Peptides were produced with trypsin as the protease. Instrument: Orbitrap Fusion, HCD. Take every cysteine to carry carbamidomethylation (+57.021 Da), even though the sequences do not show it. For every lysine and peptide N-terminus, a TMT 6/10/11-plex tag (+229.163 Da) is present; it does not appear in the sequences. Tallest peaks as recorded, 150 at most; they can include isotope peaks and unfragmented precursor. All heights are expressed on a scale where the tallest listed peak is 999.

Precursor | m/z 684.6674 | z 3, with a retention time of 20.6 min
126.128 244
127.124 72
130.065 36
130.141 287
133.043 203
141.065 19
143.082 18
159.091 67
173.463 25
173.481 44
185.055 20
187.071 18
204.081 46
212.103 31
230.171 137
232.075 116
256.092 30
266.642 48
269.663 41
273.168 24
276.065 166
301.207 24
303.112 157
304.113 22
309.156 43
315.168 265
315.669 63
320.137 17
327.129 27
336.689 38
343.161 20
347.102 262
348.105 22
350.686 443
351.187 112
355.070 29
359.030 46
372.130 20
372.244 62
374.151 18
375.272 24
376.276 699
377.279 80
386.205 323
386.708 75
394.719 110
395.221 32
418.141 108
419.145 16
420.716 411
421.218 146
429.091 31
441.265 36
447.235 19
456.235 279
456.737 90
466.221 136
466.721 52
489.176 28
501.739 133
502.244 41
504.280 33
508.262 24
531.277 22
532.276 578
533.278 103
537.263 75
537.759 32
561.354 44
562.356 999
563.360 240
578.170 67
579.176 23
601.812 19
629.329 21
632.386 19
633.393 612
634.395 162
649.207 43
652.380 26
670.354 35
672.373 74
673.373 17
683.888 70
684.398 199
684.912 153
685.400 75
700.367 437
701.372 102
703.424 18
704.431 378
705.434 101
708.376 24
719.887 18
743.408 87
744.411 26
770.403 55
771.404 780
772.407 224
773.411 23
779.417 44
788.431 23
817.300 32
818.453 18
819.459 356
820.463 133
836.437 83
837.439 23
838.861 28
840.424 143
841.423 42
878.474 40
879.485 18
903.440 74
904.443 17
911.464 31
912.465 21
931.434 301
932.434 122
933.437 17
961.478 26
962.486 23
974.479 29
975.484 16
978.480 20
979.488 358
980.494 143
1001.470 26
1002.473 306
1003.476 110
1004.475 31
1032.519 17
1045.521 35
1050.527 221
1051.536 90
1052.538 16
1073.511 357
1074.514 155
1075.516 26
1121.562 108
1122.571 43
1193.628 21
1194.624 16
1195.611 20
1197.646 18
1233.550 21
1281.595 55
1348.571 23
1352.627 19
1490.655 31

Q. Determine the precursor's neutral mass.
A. 2050.980 Da, found by subtracting 1.00728 from the m/z and multiplying the difference by 3.

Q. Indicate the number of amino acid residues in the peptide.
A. The peptide has 15 residues.

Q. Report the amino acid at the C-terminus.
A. Lysine [K].

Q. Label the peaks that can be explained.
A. 376.276 is y1 | 562.356 is y2 | 633.393 is y3 | 704.431 is y4 | 819.459 is y5 | 979.488 is y6 | 1050.527 is y7 | 1121.562 is y8 | 1281.595 is y9 | 1352.627 is y10 | 301.207 is b1 | 372.244 is b2 | 532.276 is b3 | 629.329 is b4 | 700.367 is b5 | 771.404 is b6 | 931.434 is b7 | 1002.473 is b8 | 1073.511 is b9 | 1233.550 is b10 | 1348.571 is b11 | 1490.655 is b13 | 273.168 is y2-NH3^2 | 961.478 is y6-H2O | 1032.519 is y7-H2O | 504.280 is a3 | 672.373 is a5 | 743.408 is a6 | 903.440 is a7 | 974.479 is a8 | 1045.521 is a9 | 143.082 is internal AA | 187.071 is internal DA | 204.081 is internal AC-CO | 232.075 is internal AC | 276.065 is internal CD | 303.112 is internal AAC | 347.102 is internal ACD | 374.151 is internal AACA | 418.141 is internal AACD | 133.043 is immonium C(cam) | 159.091 is immonium W | 230.171 is whole tag | 126.128 is reporter ion | 127.124 is reporter ion | 130.141 is reporter ion | 304.113 is internal AAC M+1 | 348.105 is internal ACD M+1 | 377.279 is y1 M+1 | 419.145 is internal AACD M+1 | 533.278 is b3 M+1 | 563.360 is y2 M+1 | 634.395 is y3 M+1 | 673.373 is a5 M+1 | 701.372 is b5 M+1 | 705.434 is y4 M+1 | 744.411 is a6 M+1 | 772.407 is b6 M+1 | 773.411 is b6 M+2 | 820.463 is y5 M+1 | 904.443 is a7 M+1 | 932.434 is b7 M+1 | 933.437 is b7 M+2 | 962.486 is y6-H2O M+1 | 975.484 is a8 M+1 | 980.494 is y6 M+1 | 1003.476 is b8 M+1 | 1004.475 is b8 M+2 | 1051.536 is y7 M+1 | 1052.538 is y7 M+2 | 1074.514 is b9 M+1 | 1075.516 is b9 M+2 | 1122.571 is y8 M+1

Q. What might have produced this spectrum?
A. AACPAACAACDAAWK [99%]